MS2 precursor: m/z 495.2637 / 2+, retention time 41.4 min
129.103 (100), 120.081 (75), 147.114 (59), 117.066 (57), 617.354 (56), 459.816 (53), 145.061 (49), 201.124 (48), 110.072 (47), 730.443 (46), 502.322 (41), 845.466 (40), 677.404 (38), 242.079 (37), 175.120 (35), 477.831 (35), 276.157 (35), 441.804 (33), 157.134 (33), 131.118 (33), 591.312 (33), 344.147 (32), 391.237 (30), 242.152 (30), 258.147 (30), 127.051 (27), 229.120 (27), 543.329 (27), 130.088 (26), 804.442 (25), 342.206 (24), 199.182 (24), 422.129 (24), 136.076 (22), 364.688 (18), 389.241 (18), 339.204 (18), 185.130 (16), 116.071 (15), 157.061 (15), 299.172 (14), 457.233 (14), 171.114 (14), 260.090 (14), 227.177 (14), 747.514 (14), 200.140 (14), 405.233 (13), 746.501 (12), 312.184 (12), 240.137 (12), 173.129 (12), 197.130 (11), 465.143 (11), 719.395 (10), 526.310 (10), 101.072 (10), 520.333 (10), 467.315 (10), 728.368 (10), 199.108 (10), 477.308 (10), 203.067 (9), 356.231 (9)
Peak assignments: 117.066 is a2 | 127.051 is b2-H2O | 129.103 is y1-H2O | 130.088 is y1-NH3 | 145.061 is b2 | 147.114 is y1 | 242.079 is b3-H2O | 258.147 is y2-H2O | 260.090 is b3 | 276.157 is y2 | 342.206 is int(LDL) | 344.147 is int(DLD) | 389.241 is y3 | 457.233 is int(DLDL) | 502.322 is y4 | 617.354 is y5 | 730.443 is y6 | 845.466 is y7
ID: GSDLDLLEK
Estimated confidence: high
Molecular formula: C42H72N10O17; Monoisotopic mass: 988.5077 Da; Error: +5.2 ppm; Backbone bonds with an ion: 7 of 8; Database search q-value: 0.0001; Protein's organism: Saccharomyces cerevisiae

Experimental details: This one is from Saccharomyces cerevisiae. The proteins underwent trypsin digestion. Which fragmentation method? HCD.